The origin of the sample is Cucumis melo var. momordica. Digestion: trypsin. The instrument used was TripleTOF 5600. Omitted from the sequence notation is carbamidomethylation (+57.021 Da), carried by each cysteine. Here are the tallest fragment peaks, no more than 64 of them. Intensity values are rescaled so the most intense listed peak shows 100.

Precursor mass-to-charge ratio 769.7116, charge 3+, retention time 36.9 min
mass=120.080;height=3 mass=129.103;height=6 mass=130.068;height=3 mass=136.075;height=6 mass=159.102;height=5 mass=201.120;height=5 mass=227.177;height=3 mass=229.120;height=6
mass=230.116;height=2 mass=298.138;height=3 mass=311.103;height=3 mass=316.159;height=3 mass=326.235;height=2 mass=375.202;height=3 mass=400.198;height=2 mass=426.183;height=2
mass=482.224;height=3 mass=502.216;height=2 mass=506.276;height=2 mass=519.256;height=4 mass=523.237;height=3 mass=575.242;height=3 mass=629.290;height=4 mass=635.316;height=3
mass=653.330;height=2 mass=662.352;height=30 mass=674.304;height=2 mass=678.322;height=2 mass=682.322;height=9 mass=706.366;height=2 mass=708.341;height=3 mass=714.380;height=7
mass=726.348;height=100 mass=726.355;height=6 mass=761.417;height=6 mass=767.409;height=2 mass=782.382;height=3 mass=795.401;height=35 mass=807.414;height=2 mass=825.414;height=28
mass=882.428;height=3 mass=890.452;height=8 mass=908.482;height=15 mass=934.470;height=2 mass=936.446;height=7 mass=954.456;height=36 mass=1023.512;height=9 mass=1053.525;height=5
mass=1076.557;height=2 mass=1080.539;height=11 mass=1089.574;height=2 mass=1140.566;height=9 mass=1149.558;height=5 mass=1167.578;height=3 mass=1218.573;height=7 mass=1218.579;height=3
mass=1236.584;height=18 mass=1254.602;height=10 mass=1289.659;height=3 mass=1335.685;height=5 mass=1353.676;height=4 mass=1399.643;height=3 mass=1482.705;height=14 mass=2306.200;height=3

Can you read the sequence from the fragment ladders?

The neutral mass calculated from the precursor m/z 769.7116 and charge 3+ is 2306.113 Da.

The y ions, taken from the C-terminus, build up from water plus a proton (19.018):
y? 482.224: +463.206 = residues not identified by this step
y? 629.290: +147.066 = F
y? 726.348: +97.058 = P
y? 825.414: +99.066 = V
y? 954.456: +129.042 = E
y? 1053.525: +99.069 = V
y? 1140.566: +87.041 = S
y? 1399.643: +259.077 = residues not identified by this step
Interval from the last y ion to the full peptide (MH+): 907.48 = residues not identified by this step

b-ion ladder, read starting at the N-terminus, from a single proton (1.007):
b? 519.256: +518.249 = residues not identified by this step
b? 682.322: +163.066 = Y
b? 795.401: +113.079 = L/I
b? 908.482: +113.081 = L/I
b? 1023.512: +115.030 = D
b? 1080.539: +57.027 = G
b? 1167.578: +87.039 = S
b? 1254.602: +87.024 = S
b? 1353.676: +99.074 = V
b? 1482.705: +129.029 = E

Result: <518.249>YLLDGSSVEVPF<463.206>, incomplete where a mass is shown. L stands for leucine or isoleucine, which have the same mass.

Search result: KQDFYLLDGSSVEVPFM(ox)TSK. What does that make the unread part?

KQDF weighs 518.249, for the gap of 518.249.
M(ox)TSK weighs 463.210, for the gap of 463.206.
Peptide mass: 2306.114 Da (calculated).

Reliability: confident, 99%
Peak identities:
726.348 y6
954.456 y8
795.401 b6
662.352 y6-CH4SO
825.414 y7
1236.584 b11-H2O
908.482 b7
1482.705 b13
1080.539 b9
1254.602 b11
682.322 b5
1140.566 y10
1023.512 b8
936.446 y8-H2O
761.417 y7-CH4SO
129.103 y1-H2O
136.075 imm Y
229.120 internal LD
1149.558 b10-H2O
1053.525 y9
519.256 b4
629.290 y5
1353.676 b12
1167.578 b10
120.080 b2-H2O(2+)
1399.643 y13
227.177 internal LL
482.224 y4
708.341 y6-H2O
782.382 b14-H2O(2+)
807.414 y7-H2O
1076.557 y10-CH4SO
767.409 a6